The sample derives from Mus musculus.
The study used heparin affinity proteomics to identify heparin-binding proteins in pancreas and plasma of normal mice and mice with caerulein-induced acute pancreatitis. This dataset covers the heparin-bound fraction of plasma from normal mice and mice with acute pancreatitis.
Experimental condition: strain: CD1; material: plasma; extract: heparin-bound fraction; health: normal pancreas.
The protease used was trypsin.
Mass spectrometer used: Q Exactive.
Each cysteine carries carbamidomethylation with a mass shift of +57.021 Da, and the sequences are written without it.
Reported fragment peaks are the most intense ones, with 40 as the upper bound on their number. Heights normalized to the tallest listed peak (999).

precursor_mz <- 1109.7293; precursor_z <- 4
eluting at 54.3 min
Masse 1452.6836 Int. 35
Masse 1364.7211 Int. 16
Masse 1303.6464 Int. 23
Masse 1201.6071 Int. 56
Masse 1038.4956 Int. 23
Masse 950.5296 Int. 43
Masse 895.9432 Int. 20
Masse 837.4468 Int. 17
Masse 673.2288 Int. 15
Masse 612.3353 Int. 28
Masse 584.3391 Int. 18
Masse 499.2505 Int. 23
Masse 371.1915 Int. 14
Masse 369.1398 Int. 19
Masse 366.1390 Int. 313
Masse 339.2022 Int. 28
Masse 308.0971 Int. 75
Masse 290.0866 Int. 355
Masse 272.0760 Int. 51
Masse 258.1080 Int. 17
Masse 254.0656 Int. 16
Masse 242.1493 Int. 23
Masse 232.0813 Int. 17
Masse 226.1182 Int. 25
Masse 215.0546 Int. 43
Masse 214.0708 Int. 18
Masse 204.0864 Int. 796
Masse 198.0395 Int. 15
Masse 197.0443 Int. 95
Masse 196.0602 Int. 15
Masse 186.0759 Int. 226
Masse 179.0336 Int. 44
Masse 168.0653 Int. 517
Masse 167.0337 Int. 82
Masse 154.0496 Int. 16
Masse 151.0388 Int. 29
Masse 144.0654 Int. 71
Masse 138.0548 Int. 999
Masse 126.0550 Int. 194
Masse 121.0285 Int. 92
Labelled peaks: none made
Candidate sequences: unknown